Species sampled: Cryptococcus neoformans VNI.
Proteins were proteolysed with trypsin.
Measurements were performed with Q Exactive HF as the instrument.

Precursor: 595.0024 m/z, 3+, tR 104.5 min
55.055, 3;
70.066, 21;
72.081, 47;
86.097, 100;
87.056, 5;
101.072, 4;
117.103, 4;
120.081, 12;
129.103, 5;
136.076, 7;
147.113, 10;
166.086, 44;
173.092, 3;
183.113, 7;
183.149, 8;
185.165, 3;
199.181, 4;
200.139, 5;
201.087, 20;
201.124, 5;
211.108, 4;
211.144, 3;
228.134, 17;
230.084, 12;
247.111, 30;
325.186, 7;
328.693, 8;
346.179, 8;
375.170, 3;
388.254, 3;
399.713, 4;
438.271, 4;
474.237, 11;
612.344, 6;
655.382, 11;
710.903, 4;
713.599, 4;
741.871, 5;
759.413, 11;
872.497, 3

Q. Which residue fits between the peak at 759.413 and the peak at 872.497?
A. The peaks are 113.084 apart, matching leucine or isoleucine (L/I) with residue mass 113.084.

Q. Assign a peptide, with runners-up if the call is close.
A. VM[Oxidation]VQPINIIFSHLQK, probability 99%

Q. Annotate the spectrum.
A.
70.066  P immonium
72.081  V immonium
86.097  L/I immonium
87.056  N immonium
101.072  Q immonium
120.081  F immonium
129.103  y_1-H2O
147.113  y_1
183.113  b_2-CH4SO
183.149  int(PI-CO)
200.139  int(VQ-CO)
211.144  int(PI)
228.134  int(VQ)
247.111  b_2
325.186  int(VQP)
346.179  b_3
375.170  int(M[Oxidation]VQ)
388.254  y_3
438.271  int(VQPI)
474.237  b_4
612.344  y_5
655.382  y_11++
710.903  y_12-NH3++
759.413  y_6
872.497  y_7

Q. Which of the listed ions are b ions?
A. b2, b3 and b4.

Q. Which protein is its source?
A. Small nuclear ribonucleoprotein E (CNAG_04155, J9VYV7), residues 6 to 20.

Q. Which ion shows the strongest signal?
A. The ion observed at m/z 86.097 is L/I immonium. It represents the immonium ion of leucine or isoleucine.

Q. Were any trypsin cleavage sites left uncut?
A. No missed sites.